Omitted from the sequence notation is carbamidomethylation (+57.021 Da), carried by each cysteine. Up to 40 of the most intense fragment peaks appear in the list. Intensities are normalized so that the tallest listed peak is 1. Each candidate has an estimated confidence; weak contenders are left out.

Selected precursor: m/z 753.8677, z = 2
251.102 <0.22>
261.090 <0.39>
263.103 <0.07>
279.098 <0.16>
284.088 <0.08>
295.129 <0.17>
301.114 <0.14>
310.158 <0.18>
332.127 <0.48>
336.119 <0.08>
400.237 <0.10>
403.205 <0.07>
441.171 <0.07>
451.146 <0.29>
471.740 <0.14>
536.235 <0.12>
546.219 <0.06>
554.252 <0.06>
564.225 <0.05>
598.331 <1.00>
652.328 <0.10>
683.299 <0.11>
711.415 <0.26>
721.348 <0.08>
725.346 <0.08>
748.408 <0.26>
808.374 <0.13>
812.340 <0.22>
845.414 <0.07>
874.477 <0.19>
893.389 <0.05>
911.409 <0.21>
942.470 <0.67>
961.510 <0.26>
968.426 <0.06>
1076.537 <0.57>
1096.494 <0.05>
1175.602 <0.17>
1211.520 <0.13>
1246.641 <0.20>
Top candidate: MEAVDSYIPTPQR - near certain, 99%
PTMs: none; Precursor error: +1.6 ppm; Intensity explained: 49%; Backbone bonds with an ion: 7 of 12; Cleavage: one end was not made by the enzyme; Residues whose order the peaks leave open: M1-E2, P9-R13
Peak assignments: int SY (251.102), b2 (261.090), b3 (332.127), b5 (546.219), y5 (598.331), y6 (711.415), y7 (874.477), y8 (961.510), y9 (1076.537), y10 (1175.602), y11 (1246.641)

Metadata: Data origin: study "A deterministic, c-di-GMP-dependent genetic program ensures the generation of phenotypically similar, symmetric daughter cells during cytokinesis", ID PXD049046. Species: Myxococcus xanthus. Protein cleavage by trypsin. Instrument used: Orbitrap Exploris 480. Fragmentation used: HCD.